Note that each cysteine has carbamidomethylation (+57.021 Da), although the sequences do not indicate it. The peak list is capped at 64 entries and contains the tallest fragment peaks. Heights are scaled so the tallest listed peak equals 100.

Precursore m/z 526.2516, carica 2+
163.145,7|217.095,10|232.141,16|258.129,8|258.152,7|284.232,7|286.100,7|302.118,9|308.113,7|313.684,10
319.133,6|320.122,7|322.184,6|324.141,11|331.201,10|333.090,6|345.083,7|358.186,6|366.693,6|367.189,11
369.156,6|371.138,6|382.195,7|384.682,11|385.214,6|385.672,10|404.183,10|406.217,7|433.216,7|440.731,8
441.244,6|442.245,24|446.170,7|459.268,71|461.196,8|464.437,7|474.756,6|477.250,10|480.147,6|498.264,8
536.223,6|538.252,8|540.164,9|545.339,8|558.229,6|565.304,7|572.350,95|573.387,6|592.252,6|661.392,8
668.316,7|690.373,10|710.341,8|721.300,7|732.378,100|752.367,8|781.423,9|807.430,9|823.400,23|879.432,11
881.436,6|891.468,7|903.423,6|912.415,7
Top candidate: GDFCIQVGR (confidence 0.99)
PTMs: only the fixed ones | Calculated mass: 1050.4917 Da | Precursor mass error: -2.9 ppm | Intensity explained: 45% | Bond coverage: 5 of 8 | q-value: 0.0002 | Neutral mass: 1050.489 Da
Peak identities: 232.141 is y2, 302.118 is b3-18, 320.122 is b3, 358.186 is y6-17(2+), 366.693 is y6(2+), 442.245 is y4-17, 459.268 is y4, 480.147 is b4, 572.350 is y5, 721.300 is b6, 732.378 is y6

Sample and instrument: Derived from Homo sapiens. Conditions of this sample: strain: FreeStyle 293-F; material: cells; treatment: glucagon (1-29); dose: 1 µM; time: 10 min. Cleaved with trypsin.